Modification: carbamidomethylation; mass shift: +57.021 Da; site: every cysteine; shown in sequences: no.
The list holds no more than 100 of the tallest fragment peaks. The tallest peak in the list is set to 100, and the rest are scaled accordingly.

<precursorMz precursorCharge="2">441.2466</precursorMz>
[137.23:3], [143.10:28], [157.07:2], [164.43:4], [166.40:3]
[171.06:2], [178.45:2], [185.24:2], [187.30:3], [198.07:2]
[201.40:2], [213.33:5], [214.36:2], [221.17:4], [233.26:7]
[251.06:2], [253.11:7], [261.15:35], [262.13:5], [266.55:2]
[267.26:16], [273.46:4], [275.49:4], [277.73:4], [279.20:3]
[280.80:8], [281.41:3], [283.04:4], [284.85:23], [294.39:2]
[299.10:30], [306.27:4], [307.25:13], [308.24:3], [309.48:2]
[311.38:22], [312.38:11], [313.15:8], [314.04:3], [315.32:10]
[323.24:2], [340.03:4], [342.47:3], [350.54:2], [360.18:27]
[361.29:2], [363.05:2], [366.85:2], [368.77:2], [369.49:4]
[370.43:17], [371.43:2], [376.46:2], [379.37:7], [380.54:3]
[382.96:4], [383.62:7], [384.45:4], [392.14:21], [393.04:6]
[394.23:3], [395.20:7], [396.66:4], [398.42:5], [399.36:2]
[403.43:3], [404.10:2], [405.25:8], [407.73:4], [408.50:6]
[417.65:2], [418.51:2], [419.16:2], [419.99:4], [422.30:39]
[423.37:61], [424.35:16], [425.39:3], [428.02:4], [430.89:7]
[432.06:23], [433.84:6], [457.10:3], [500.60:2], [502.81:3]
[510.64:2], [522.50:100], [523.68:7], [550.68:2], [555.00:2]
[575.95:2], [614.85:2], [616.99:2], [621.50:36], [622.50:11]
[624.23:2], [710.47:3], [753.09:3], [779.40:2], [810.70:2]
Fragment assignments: y2 (261.15), y3 (360.18), b3 (423.37), b4 (522.50), b5 (621.50), b5^2+ (311.38), b3-18 (405.25), y3 isotope (361.29), b5 isotope (622.50)
Match: KT[Phospho]LVVNK - 0.30
Measured neutral mass: 880.479 Da

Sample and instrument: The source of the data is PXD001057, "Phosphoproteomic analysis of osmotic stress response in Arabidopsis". The sample derives from Arabidopsis thaliana. Recorded for this sample: strain: Columbia-0; genotype: wild type; time: 10 d growth, 5 min treatment; medium: modified Murashige and Skoog liquid medium with 1% sucrose; extract: soluble fraction, phosphopeptides enriched by TiO2; fraction: SCX fraction 5. Which instrument? LTQ Orbitrap. Fragment tolerance: 0.5 m/z.